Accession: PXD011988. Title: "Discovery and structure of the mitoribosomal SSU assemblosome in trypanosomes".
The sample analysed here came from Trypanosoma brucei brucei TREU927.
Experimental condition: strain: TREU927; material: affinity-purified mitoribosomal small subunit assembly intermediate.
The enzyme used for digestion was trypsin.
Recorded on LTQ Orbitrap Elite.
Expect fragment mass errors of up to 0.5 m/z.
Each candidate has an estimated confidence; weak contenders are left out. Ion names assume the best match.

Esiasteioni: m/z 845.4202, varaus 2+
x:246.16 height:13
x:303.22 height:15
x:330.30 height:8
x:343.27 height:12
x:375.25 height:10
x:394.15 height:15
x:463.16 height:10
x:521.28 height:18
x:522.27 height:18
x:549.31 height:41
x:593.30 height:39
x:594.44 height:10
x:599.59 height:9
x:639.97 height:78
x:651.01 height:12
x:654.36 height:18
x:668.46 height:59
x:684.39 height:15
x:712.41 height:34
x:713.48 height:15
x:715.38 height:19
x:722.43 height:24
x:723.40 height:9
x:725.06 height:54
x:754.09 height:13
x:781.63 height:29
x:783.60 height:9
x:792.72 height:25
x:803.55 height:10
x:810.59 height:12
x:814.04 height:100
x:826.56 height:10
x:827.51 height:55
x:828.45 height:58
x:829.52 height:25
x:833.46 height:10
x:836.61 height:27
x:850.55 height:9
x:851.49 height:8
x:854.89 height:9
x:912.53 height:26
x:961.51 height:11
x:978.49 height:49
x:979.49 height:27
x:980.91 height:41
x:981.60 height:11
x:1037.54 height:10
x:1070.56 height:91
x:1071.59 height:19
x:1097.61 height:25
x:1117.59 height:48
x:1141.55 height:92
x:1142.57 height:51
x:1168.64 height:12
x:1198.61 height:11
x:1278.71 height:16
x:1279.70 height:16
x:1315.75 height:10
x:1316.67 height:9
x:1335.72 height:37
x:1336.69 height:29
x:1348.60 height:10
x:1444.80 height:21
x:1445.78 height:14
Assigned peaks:
  246.16 y2 +AR
  375.25 y3 +E
  522.27 y4 +F
  593.30 y5 +A
  722.43 y6 +E
  850.55 y7 +Q
  978.49 y8 +Q
  1141.55 y9 +Y
  1278.71 y10 +H
  639.97 y10++
  1335.72 y11 +G
  668.46 y11++
  725.06 y12++ +L
  781.63 y13++ +L
  549.31 b6
  712.41 b7 +Y
  1097.61 b10 +QQE
  1168.64 b11 +A
  1315.75 b12 +F
  1444.80 b13 +E
  961.51 y8-NH3
  521.28 a6
  684.39 a7
  836.61 precursor-H2O++
  594.44 y5 13C
  713.48 b7 13C
  723.40 y6 13C
  979.49 y8 13C
  1142.57 y9 13C
  1279.70 y10 13C
  1316.67 b12 13C
  1336.69 y11 13C
  1445.78 b13 13C
First choice: AGLLGHYQQEAFEAR [0.99]
Formula: C75H112N22O23
Matched intensity: 56%
Cleavages seen: 12 of 14
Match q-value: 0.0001
Source protein: Ubiquitin-like domain-containing protein (Tb03.48O8.680, Q582T9)
Location: 11-25
Organism: Trypanosoma brucei
Measured neutral mass: 1688.826 Da
Order taken from the database: A1-G2, A14-R15